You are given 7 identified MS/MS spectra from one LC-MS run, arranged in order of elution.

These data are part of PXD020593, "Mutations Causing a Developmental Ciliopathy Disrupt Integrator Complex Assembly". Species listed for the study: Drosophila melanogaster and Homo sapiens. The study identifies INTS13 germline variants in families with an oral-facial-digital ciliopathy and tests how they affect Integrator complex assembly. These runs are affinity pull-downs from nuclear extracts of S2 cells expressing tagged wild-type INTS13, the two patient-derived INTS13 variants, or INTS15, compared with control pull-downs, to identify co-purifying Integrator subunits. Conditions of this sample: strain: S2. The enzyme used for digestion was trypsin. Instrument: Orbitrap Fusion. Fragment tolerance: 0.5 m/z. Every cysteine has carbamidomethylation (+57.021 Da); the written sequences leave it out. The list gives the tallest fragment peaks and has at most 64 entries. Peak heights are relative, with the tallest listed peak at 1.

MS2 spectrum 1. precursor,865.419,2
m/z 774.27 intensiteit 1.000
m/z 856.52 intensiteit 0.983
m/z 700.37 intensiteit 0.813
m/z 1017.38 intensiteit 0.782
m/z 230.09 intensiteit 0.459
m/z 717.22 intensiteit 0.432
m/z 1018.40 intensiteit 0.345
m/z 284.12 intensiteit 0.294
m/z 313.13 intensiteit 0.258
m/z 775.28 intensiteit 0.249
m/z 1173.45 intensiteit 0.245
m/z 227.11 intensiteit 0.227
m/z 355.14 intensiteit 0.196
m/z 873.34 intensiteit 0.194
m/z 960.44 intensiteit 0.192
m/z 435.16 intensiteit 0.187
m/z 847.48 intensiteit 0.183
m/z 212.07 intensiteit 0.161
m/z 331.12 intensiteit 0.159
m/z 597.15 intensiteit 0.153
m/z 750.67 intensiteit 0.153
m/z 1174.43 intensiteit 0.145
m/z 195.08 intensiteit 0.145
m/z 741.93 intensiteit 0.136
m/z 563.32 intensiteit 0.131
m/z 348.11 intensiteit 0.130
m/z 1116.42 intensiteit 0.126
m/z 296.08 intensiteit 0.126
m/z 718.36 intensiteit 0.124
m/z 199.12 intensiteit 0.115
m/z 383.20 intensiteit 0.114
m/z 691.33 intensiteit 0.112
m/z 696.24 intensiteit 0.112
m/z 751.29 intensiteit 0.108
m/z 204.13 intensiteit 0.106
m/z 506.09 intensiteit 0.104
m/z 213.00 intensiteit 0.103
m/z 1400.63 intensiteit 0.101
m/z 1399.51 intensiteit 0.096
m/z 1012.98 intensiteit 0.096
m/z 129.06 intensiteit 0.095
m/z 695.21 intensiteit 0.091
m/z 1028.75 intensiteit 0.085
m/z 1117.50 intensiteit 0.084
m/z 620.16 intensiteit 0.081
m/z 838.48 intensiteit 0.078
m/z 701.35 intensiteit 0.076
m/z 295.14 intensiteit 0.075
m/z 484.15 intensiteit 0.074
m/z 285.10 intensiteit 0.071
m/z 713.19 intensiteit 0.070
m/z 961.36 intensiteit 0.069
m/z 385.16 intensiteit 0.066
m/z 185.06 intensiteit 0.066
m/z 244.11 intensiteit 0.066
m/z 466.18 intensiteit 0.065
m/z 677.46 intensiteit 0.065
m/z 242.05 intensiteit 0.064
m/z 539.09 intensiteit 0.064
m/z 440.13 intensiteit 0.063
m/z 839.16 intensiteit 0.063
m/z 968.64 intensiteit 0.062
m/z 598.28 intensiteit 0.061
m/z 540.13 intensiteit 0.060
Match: QTTPEGVGSVGPGGASGSGK (very strong, 99%)
Labelled peaks: 204.13 -> y_2, 348.11 -> y_4, 435.16 -> y_5, 506.09 -> y_6, 563.32 -> y_7, 620.16 -> y_8, 717.22 -> y_9, 774.27 -> y_10, 873.34 -> y_11, 960.44 -> y_12, 1017.38 -> y_13, 1116.42 -> y_14, 1173.45 -> y_15, 1399.51 -> y_17, 700.37 -> y_17++, 751.29 -> y_18++, 230.09 -> b_2, 331.12 -> b_3, 713.19 -> b_7, 129.06 -> y_1-H2O, 691.33 -> y_17-H2O++, 741.93 -> y_18-H2O++, 212.07 -> b_2-H2O, 313.13 -> b_3-H2O, 539.09 -> b_5-H2O, 597.15 -> b_6-NH3, 695.21 -> b_7-H2O, 696.24 -> b_7-NH3, 856.52 -> p-H2O++, 598.28 -> b_6-NH3 iso1, 718.36 -> y_9 iso1, 775.28 -> y_10 iso1, 961.36 -> y_12 iso1, 1018.40 -> y_13 iso1, 1117.50 -> y_14 iso1, 1174.43 -> y_15 iso1, 1400.63 -> y_17 iso1

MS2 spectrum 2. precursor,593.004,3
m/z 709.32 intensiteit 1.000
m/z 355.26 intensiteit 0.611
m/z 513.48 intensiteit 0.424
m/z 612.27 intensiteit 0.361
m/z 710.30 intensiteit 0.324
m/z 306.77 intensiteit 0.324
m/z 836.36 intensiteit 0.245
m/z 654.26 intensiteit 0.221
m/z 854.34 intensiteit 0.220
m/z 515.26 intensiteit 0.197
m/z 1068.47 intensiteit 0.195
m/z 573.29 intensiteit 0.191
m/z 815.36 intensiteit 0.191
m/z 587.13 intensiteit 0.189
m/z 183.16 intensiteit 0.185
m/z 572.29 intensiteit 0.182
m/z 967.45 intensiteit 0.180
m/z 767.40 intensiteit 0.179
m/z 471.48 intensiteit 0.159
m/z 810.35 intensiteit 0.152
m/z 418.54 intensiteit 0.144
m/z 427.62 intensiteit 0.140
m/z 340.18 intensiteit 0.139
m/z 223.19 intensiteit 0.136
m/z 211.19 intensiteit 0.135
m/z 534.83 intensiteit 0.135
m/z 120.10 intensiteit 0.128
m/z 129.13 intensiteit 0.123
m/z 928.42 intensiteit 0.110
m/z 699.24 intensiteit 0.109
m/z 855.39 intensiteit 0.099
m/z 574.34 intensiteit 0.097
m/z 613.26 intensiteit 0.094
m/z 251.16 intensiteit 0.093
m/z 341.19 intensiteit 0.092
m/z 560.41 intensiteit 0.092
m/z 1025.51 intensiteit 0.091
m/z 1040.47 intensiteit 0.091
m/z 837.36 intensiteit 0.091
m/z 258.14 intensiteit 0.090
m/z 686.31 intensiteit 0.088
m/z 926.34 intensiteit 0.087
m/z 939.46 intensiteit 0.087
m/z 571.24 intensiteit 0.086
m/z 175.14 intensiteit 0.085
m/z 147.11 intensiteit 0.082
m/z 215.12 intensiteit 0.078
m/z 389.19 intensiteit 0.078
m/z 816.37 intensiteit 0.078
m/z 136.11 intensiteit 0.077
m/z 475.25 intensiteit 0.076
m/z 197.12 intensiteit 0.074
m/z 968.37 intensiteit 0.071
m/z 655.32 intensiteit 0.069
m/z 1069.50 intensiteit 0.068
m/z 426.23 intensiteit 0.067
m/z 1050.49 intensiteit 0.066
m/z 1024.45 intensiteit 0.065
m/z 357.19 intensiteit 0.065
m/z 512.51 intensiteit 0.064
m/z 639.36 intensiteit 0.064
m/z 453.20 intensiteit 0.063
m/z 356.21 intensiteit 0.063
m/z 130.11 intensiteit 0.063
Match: SLRPAEISLTPPPAATR (very strong, 99%)
Labelled peaks: 175.14 -> y_1, 515.26 -> y_5, 612.27 -> y_6, 306.77 -> y_6++, 709.32 -> y_7, 355.26 -> y_7++, 810.35 -> y_8, 357.19 -> b_3, 654.26 -> b_6, 767.40 -> b_7, 854.34 -> b_8, 427.62 -> b_8++, 967.45 -> b_9, 1068.47 -> b_10, 534.83 -> b_10++, 453.20 -> y_9-H2O++, 340.18 -> b_3-NH3, 475.25 -> b_9-H2O++, 1050.49 -> b_10-H2O, 426.23 -> a_4, 258.14 -> y_5++ or y_2-H2O, 836.36 -> b_8-H2O or y_16-H2O++, 587.13 -> p-H2O+++, 613.26 -> y_6 iso1, 655.32 -> b_6 iso1, 710.30 -> y_7 iso1, 855.39 -> b_8 iso1, 968.37 -> b_9 iso1, 1069.50 -> b_10 iso1

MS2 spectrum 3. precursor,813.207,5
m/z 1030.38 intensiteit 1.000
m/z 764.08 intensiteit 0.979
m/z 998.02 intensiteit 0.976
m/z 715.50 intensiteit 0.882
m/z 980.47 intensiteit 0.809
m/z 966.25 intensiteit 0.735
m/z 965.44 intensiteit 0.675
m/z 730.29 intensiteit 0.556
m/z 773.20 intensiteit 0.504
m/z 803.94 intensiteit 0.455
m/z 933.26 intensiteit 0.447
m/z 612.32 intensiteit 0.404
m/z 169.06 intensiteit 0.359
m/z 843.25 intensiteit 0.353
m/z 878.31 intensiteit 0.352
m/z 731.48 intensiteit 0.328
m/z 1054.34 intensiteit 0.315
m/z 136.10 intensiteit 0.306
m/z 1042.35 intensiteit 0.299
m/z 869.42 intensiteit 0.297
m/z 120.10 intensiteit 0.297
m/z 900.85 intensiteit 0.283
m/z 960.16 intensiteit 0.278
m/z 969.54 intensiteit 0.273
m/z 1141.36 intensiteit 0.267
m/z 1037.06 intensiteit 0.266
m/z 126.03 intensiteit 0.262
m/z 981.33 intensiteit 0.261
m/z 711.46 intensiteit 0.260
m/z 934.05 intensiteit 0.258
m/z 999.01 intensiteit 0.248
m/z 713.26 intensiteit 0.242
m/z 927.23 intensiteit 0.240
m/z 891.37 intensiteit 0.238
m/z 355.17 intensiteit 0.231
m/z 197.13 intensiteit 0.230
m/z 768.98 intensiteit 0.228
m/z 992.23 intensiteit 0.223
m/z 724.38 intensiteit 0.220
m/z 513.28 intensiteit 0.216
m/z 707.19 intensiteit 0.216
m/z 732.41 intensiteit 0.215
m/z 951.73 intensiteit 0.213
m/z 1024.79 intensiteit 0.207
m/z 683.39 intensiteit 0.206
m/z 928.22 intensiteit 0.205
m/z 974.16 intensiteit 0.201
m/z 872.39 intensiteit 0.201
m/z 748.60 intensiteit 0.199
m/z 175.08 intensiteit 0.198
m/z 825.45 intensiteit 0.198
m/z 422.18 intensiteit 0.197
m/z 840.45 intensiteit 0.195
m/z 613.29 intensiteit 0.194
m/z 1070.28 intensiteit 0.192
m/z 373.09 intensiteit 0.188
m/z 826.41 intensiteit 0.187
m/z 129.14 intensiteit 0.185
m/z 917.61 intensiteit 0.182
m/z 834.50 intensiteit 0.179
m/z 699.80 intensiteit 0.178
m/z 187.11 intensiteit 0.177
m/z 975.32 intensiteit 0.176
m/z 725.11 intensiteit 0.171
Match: QQYPAAALMPPPPPSLTNNHNHETIDEEEEVVIRPK (strong, 90%)
Labelled peaks: 513.28 -> y_4, 612.32 -> y_5, 711.46 -> y_6, 840.45 -> y_7, 969.54 -> y_8, 900.85 -> y_23+++, 933.26 -> y_24+++, 965.44 -> y_25+++, 998.02 -> y_26+++, 1030.38 -> y_27+++, 730.29 -> b_7, 843.25 -> b_8, 713.26 -> b_7-NH3, 825.45 -> b_8-H2O, 129.14 -> b_2++ or y_1-H2O, 136.10 -> immonium Y, 613.29 -> y_5 iso1, 731.48 -> b_7 iso1

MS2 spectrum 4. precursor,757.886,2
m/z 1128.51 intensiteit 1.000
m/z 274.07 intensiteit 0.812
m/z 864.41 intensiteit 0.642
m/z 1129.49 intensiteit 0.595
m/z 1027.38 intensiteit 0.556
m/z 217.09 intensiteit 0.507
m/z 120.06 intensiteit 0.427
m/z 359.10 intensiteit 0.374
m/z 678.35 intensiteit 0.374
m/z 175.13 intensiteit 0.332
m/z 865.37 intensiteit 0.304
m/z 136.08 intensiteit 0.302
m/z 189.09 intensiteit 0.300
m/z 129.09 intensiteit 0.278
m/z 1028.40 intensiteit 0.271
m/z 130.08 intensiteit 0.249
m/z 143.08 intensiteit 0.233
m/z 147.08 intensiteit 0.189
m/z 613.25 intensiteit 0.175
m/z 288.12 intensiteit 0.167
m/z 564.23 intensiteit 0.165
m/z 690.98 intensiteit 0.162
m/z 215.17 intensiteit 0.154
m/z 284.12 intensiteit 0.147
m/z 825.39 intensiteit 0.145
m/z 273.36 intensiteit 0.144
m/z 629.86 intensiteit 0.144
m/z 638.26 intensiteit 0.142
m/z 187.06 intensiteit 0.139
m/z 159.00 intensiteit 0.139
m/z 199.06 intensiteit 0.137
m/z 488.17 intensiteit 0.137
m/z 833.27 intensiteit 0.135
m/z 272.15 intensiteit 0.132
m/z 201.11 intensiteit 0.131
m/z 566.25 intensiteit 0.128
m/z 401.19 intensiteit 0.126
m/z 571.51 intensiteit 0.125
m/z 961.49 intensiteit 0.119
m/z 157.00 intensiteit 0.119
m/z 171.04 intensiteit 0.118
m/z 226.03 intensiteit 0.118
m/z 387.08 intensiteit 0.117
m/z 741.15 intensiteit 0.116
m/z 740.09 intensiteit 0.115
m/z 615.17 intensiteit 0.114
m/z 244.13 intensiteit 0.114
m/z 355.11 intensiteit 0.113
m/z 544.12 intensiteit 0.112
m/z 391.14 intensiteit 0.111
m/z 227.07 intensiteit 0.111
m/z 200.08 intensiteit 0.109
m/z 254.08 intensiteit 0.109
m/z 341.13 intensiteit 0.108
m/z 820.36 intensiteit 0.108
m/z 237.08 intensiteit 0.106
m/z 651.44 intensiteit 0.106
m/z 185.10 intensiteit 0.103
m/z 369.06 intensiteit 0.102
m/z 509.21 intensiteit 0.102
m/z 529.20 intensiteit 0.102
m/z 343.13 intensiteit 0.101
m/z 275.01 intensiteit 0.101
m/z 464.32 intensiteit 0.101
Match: SEGITYWNYLLR (very strong, 99%)
Labelled peaks: 175.13 -> y_1, 288.12 -> y_2, 401.19 -> y_3, 564.23 -> y_4, 678.35 -> y_5, 864.41 -> y_6, 1027.38 -> y_7, 1128.51 -> y_8, 217.09 -> b_2, 274.07 -> b_3, 387.08 -> b_4, 488.17 -> b_5, 157.00 -> y_1-H2O, 199.06 -> b_2-H2O, 369.06 -> b_4-H2O, 189.09 -> a_2, 359.10 -> a_4, 136.08 -> immonium Y, 159.00 -> immonium W, 865.37 -> y_6 iso1, 1028.40 -> y_7 iso1, 1129.49 -> y_8 iso1

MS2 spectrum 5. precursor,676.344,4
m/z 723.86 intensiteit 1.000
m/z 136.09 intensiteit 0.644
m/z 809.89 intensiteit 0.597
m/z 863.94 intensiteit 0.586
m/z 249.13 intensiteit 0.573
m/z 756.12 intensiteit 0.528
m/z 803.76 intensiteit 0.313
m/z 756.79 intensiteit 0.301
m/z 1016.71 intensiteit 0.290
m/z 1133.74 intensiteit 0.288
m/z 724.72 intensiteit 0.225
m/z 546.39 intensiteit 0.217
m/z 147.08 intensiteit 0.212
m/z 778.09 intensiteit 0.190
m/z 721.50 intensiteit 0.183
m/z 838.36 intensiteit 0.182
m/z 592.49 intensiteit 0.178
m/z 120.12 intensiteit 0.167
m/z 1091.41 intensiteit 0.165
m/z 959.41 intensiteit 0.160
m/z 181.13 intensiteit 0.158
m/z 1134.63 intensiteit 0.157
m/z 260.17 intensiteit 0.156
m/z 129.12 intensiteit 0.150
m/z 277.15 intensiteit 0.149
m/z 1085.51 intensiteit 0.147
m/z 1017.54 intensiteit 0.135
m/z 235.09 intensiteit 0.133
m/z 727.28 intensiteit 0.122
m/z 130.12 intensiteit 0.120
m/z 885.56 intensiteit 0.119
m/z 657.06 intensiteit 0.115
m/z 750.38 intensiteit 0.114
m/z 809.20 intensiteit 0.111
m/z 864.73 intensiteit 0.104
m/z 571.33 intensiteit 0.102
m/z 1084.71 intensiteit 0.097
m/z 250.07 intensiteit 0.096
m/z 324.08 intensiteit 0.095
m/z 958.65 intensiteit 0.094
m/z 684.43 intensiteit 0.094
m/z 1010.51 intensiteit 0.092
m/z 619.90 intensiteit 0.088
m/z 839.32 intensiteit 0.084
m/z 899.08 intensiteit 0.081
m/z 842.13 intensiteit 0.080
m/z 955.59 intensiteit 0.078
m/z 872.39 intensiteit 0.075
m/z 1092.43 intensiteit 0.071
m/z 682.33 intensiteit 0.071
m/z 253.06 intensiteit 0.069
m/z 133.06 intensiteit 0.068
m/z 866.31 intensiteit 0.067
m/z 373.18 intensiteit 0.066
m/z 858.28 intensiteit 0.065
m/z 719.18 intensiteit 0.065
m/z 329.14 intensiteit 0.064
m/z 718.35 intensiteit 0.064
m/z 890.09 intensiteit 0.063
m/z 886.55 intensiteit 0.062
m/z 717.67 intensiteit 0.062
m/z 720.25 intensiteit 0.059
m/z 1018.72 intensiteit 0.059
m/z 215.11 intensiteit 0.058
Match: LYCPHDFSQLEEIRDDLPTLLK (very strong, 99%)
Labelled peaks: 147.08 -> y_1, 260.17 -> y_2, 373.18 -> y_3, 571.33 -> y_5, 684.43 -> y_6, 592.49 -> y_10++, 657.06 -> y_11++, 721.50 -> y_12++, 778.09 -> y_13++, 842.13 -> y_14++, 885.56 -> y_15++, 959.41 -> y_16++, 1016.71 -> y_17++, 1085.51 -> y_18++, 723.86 -> y_18+++, 1133.74 -> y_19++, 756.12 -> y_19+++, 809.89 -> y_20+++, 863.94 -> y_21+++, 277.15 -> b_2, 129.12 -> y_1-H2O, 249.13 -> a_2, 120.12 -> immonium F, 136.09 -> immonium Y

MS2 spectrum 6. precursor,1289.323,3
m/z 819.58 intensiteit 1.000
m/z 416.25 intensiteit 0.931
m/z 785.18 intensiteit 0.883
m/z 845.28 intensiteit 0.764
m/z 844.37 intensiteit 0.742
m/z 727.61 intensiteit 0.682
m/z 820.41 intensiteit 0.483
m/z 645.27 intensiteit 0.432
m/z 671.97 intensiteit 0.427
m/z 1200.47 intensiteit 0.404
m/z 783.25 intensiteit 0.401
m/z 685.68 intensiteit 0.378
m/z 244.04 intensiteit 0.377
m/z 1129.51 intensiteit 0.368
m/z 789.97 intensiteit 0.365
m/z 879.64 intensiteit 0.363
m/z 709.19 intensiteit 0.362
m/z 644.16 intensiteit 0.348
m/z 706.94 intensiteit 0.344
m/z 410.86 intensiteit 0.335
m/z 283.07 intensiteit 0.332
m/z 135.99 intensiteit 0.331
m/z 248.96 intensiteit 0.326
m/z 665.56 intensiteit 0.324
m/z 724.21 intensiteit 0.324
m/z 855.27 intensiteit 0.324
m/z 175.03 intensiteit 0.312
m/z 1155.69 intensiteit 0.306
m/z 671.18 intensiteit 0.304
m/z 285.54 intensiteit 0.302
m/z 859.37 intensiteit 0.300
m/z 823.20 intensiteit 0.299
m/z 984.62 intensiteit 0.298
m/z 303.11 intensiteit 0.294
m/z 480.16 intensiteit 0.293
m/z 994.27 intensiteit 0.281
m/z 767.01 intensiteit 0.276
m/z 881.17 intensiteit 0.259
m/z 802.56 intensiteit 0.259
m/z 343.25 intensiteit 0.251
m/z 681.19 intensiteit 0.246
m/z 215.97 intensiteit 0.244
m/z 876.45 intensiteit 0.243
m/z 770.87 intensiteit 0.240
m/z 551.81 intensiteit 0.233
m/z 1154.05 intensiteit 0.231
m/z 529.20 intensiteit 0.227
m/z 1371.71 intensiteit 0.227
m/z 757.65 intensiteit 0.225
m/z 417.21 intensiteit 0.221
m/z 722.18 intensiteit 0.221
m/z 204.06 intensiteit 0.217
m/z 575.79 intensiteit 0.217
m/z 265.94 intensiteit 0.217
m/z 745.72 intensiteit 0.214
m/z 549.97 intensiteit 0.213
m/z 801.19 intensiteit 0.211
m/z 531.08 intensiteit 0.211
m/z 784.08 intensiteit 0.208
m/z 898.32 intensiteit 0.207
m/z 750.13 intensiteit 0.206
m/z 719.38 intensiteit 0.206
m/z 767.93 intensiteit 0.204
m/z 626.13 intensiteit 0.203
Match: ITVALHMIDCADNIAAYLENPAVGLNNQSLDILQR (very strong, 99%)
Labelled peaks: 175.03 -> y_1, 303.11 -> y_2, 416.25 -> y_3, 529.20 -> y_4, 644.16 -> y_5, 844.37 -> y_7, 1200.47 -> y_10, 770.87 -> y_14++, 876.45 -> y_16++, 994.27 -> b_9, 671.18 -> b_12++, 727.61 -> b_13++, 855.27 -> b_16++, 626.13 -> y_5-H2O, 480.16 -> b_5-H2O, 984.62 -> b_18-H2O++, 819.58 -> y_15++ or b_15++, 135.99 -> immonium Y, 417.21 -> y_3 iso1

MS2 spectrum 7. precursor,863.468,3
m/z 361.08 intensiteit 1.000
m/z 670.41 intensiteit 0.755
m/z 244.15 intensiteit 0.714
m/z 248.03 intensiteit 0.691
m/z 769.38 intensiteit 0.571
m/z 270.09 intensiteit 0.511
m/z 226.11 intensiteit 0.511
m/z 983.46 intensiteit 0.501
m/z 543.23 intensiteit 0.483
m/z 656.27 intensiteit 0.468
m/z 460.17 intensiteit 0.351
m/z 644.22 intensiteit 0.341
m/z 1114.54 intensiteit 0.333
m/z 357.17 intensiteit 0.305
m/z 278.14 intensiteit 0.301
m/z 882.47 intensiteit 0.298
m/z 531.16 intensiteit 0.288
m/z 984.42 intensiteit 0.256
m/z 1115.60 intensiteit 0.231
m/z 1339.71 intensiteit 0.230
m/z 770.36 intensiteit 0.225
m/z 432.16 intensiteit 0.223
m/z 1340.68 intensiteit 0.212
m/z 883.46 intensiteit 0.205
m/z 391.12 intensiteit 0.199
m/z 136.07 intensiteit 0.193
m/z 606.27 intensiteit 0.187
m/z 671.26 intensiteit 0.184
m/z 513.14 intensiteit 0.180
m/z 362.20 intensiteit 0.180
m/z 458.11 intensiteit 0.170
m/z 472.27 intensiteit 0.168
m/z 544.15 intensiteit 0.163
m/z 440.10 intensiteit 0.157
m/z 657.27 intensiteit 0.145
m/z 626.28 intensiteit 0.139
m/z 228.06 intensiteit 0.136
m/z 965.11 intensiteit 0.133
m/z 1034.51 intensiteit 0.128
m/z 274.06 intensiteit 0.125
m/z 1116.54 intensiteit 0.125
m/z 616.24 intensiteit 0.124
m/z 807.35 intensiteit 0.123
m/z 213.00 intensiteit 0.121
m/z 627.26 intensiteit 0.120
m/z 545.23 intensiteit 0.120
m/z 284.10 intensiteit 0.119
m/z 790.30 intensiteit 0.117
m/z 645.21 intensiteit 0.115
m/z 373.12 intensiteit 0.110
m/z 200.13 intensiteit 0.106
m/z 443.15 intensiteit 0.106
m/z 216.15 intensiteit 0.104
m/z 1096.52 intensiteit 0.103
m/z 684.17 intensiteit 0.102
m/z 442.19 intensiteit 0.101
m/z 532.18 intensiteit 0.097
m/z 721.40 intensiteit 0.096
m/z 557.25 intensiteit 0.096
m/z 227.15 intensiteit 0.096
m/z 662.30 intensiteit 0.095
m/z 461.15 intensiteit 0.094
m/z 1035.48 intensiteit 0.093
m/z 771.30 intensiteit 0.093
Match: SCLVALYNLNTPQMTLLLADLPK (very strong, 99%)
Labelled peaks: 244.15 -> y_2, 357.17 -> y_3, 472.27 -> y_4, 543.23 -> y_5, 656.27 -> y_6, 769.38 -> y_7, 882.47 -> y_8, 983.46 -> y_9, 1114.54 -> y_10, 1339.71 -> y_12, 670.41 -> y_12++, 721.40 -> y_13++, 248.03 -> b_2, 361.08 -> b_3, 460.17 -> b_4, 531.16 -> b_5, 644.22 -> b_6, 807.35 -> b_7, 1034.51 -> b_9, 226.11 -> y_2-H2O, 1096.52 -> y_10-H2O, 513.14 -> b_5-H2O, 626.28 -> b_6-H2O, 432.16 -> a_4, 442.19 -> b_4-H2O or y_8++, 616.24 -> a_6 or b_11-H2O++, 136.07 -> immonium Y, 362.20 -> b_3 iso1, 461.15 -> b_4 iso1, 532.18 -> b_5 iso1, 544.15 -> y_5 iso1, 645.21 -> b_6 iso1, 657.27 -> y_6 iso1, 770.36 -> y_7 iso1, 883.46 -> y_8 iso1, 984.42 -> y_9 iso1, 1035.48 -> b_9 iso1, 1115.60 -> y_10 iso1, 1340.68 -> y_12 iso1